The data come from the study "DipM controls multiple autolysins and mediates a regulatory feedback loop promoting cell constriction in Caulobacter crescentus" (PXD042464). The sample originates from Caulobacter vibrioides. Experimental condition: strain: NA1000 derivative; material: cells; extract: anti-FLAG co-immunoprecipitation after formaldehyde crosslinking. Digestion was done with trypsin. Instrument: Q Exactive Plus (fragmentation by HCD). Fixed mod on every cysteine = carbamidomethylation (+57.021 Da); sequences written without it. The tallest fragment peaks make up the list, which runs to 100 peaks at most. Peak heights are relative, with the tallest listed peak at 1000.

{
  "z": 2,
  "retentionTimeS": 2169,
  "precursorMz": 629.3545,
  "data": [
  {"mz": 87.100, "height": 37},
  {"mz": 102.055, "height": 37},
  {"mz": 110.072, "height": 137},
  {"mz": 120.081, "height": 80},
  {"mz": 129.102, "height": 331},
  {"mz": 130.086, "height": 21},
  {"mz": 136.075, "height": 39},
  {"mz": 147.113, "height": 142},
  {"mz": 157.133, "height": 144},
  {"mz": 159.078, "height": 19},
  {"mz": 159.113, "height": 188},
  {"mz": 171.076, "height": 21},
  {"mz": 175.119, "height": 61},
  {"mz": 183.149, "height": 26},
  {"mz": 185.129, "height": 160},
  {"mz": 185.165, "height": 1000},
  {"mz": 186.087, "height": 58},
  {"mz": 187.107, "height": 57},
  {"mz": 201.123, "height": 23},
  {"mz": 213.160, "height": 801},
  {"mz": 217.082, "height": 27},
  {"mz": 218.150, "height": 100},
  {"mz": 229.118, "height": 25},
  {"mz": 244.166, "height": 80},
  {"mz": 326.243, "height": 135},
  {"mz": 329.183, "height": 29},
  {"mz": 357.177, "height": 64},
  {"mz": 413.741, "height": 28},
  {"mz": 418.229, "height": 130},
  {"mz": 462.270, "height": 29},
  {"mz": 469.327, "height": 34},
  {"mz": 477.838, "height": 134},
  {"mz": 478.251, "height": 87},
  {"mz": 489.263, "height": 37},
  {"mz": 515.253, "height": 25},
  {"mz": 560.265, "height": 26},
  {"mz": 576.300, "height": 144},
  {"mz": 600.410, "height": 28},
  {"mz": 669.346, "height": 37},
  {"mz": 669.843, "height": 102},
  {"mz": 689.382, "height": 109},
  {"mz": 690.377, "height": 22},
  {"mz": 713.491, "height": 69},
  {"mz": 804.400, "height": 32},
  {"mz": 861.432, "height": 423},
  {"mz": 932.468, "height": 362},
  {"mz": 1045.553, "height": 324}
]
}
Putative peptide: LVLAGDISAAEAK (99%)
Elemental formula: C55H96N14O19
Monoisotopic mass: 1256.6976 Da
Intensity explained: 76%
Backbone bonds with an ion: 9 of 12
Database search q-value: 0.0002
Organism: Caulobacter vibrioides
Specificity: one end was not made by the enzyme
Order taken from the database: L1-V2, G5-D6, A10-E11
Interpreted peaks: 102.06: Imm-E, 129.10: y(1)-H2O+, 130.09: y(1)-NH3+, 147.11: y(1)+, 157.13: int. LA-CO, 159.08: int. SA, 185.13: int. LA, 185.17: a(2)+, 201.12: y(2)-NH3+, 213.16: b(2)+, 218.15: y(2)+, 229.12: int. DI, 326.24: b(3)+, 329.18: y(3)-H2O+, 357.18: int. LAGD, 418.23: y(4)+, 489.26: y(5)+, 576.30: y(6)+, 689.38: y(7)+, 861.43: y(9)+, 932.47: y(10)+, 1045.55: y(11)+